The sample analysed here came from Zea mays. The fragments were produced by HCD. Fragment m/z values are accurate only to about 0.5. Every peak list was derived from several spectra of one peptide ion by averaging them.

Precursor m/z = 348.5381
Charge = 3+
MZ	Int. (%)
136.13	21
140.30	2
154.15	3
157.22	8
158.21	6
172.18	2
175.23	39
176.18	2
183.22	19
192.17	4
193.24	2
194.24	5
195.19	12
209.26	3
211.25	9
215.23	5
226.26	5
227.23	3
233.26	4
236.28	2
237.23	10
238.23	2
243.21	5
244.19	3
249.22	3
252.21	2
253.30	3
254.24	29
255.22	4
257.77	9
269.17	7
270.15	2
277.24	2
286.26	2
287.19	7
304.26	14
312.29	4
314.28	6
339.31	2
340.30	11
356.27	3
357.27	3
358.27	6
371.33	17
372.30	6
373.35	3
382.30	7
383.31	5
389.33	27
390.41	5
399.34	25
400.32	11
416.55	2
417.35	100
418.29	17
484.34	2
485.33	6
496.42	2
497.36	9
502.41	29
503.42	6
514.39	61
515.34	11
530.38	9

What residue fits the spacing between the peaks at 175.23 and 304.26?
Gap of 129.03 observed, consistent with residue mass 129.04 for glutamate (E).

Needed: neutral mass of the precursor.
1042.592 Da. Working: subtract the proton mass 1.00728 from the m/z, then multiply by 3.

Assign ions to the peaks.
175.23 y1 +R, 304.26 y2 +E, 514.39 y4 +PL, 257.77 y4(2+), 254.24 b2 +RP, 530.38 b4 +YI, 157.22 y1-H2O, 286.26 y2-H2O, 497.36 y4-NH3, 236.28 b2-H2O, 237.23 b2-NH3, 226.26 a2, 389.33 a3, 399.34 b3-H2O or y3-H2O, 417.35 y3 or b3, 136.13 imm(Y), 515.34 y4 iso1

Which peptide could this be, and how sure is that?
RPYIPLER
ID confidence: high, 99%
Other candidates: none

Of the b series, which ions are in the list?
b2 and b4.

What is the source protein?
ATP synthase subunit gamma, chloroplastic (P0C1M0), residues 165 to 172.

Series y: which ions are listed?
y1, y2 and y4.